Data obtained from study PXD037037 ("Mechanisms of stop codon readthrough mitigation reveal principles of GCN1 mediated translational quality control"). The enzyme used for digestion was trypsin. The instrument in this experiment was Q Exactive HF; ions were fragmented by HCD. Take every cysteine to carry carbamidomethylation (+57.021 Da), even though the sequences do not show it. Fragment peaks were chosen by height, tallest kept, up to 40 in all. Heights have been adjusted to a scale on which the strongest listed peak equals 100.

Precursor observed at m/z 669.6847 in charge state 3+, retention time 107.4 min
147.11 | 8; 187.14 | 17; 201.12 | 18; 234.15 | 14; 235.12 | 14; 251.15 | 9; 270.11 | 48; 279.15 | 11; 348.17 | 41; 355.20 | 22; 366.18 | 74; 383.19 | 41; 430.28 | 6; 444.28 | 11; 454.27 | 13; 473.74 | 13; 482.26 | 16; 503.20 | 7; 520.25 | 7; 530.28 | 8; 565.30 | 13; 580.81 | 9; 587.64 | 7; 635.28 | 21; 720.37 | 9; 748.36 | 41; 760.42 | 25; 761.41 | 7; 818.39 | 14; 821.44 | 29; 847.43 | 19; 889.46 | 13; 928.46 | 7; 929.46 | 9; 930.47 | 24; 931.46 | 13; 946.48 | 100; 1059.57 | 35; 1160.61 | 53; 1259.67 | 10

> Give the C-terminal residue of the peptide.
Lysine [K].

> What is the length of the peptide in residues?
18 residues.

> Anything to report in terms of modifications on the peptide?
The answer is no.

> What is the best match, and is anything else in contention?
DIHPGDLVTIGECRPLSK (99%)

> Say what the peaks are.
{"147.11": "y1", "201.12": "a2", "234.15": "y2", "235.12": "internal HP", "251.15": "internal IH", "270.11": "internal PGD", "348.17": "b3-H2O", "366.18": "b3", "383.19": "internal PGDL", "444.28": "y4", "473.74": "y8++", "482.26": "internal PGDLV", "503.20": "internal GECR", "520.25": "b5", "530.28": "y9++", "580.81": "y10++", "635.28": "b6", "720.37": "a7", "748.36": "b7", "760.42": "y6", "821.44": "y15++", "847.43": "b8", "889.46": "y7", "928.46": "y8-H2O", "929.46": "y8-NH3", "930.47": "b9-H2O", "946.48": "y8", "1059.57": "y9", "1160.61": "y10", "1259.67": "y11"}

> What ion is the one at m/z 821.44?
The peak at m/z 821.44 comes from y15++, that is, the last 15 residues (PGDLVTIGECRPLSK), charge 2+.

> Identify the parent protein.
Small ribosomal subunit protein uS17 (rps-11, Q20206, Caenorhabditis elegans), residues 116 to 133.

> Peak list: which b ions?
b3, b5, b6, b7 and b8.